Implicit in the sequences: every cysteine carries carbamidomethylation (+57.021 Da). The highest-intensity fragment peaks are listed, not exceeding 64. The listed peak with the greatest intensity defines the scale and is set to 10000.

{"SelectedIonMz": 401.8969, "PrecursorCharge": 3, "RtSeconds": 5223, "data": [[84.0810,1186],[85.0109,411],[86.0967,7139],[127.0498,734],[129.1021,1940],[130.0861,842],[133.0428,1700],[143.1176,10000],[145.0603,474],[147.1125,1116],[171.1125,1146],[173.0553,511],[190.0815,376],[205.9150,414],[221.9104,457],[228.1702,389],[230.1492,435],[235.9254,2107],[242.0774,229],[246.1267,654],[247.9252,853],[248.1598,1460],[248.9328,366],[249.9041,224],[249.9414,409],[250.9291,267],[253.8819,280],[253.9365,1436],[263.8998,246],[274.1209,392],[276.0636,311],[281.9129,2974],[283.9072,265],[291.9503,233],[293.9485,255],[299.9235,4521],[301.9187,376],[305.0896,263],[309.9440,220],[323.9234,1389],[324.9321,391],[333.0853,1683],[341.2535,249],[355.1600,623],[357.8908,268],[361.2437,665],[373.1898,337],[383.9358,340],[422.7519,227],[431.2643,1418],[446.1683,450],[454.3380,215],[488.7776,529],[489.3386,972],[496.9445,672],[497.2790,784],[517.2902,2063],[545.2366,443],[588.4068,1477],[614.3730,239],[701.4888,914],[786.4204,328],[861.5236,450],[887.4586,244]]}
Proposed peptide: GLGDCLVKITK
Confidence: firm
Formula: C52H94N14O16S; Monoisotopic mass: 1202.6693 Da; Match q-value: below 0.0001; From protein: ADP/ATP translocase 3 (SLC25A6, P12236); Protein positions: 156-166
Peak labels: imm(K-NH3) at 84.0810, imm(L/I) at 86.0967, y1-H2O at 129.1021, y1-NH3 at 130.0861, imm(C(cam)) at 133.0428, a2 at 143.1176, internal GD-CO at 145.0603, y1 at 147.1125, b2 at 171.1125, internal GD at 173.0553, internal VK at 228.1702, y2-H2O at 230.1492, internal CL-CO at 246.1267, y2 at 248.1598, internal CL at 274.1209, internal DC at 276.0636, internal GDC at 333.0853, internal LVK at 341.2535, y3 at 361.2437, internal CLV at 373.1898, y7-NH3^2 at 422.7519, y7^2 at 431.2643, internal LGDC at 446.1683, internal LVKI at 454.3380, y8^2 at 488.7776, y4 at 489.3386, y9^2 at 517.2902, y5 at 588.4068, y6 at 701.4888, y7 at 861.5236

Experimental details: The study covers Homo sapiens and Mus musculus. Digestion protease: trypsin. Spectrometer: Q Exactive.